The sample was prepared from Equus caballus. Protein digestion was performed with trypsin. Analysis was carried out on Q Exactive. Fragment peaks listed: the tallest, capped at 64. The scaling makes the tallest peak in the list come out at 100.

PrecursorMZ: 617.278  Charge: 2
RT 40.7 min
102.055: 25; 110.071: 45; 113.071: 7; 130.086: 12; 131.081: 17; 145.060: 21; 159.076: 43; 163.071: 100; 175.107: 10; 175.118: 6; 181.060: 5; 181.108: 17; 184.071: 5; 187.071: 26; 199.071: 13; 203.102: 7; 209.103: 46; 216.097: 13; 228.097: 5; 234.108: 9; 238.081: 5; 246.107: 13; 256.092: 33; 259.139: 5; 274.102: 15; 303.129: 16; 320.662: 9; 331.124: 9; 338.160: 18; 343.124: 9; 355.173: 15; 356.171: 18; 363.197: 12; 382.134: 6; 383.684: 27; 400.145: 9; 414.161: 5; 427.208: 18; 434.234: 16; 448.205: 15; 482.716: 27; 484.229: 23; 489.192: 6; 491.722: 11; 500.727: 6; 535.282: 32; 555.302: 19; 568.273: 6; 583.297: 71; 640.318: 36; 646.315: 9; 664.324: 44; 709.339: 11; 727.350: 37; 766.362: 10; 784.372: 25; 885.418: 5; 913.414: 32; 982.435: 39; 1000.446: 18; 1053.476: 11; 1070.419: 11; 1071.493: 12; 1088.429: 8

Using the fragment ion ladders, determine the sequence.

The neutral mass is 1232.541 Da for the 2+ precursor at m/z 617.278.

b ions read from the N-terminal end; the starting point is a proton (1.007):
b2 209.103: +208.096 = a mass that would fit A + H
b3 356.171: +147.068 = F
b4 427.208: +71.037 = A
b5 484.229: +57.021 = G
b6 583.297: +99.068 = V
b7 640.318: +57.021 = G
b8 727.350: +87.032 = S
b9 784.372: +57.022 = G
b10 913.414: +129.042 = E
b11 1000.446: +87.032 = S
The whole peptide (MH+ - H2O) lies 215.09 above the last b ion, matching a mass that would fit N + T, or Q + S

That gives (208.096 Da)FAGVGSGES(215.09 Da); these steps do not settle the rest.

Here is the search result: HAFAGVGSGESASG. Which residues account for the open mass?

208.096 Da is HA, whose residues add up to 208.096.
215.09 Da is ASG, whose residues add up to 215.091.
Its calculated mass is 1232.542 Da, and the precursor gives 1232.541.

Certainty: 99%
Peak identities: 163.07 is y2; 234.11 is y3; 209.10 is b2; 356.17 is b3; 427.21 is b4; 484.23 is b5; 583.30 is b6; 640.32 is b7; 320.66 is b7++; 727.35 is b8; 784.37 is b9; 913.41 is b10; 1000.45 is b11; 500.73 is b11++; 145.06 is y2-H2O; 216.10 is y3-H2O; 303.13 is y4-H2O; 489.19 is y6-H2O; 338.16 is b3-H2O; 709.34 is b8-H2O; 355.17 is b8-H2O++; 766.36 is b9-H2O; 383.68 is b9-H2O++; 448.21 is b10-H2O++; 982.44 is b11-H2O; 491.72 is b11-H2O++; 1053.48 is b12-H2O; 181.11 is a2; 555.30 is a6; 885.42 is a10; 131.08 is internal SA-CO; 159.08 is internal SA; 187.07 is internal GE; 228.10 is internal SAS-H2O; 246.11 is internal SAS; 256.09 is internal SGE-H2O; 274.10 is internal SGE; 331.12 is internal GSGE; 102.06 is immonium E; 110.07 is immonium H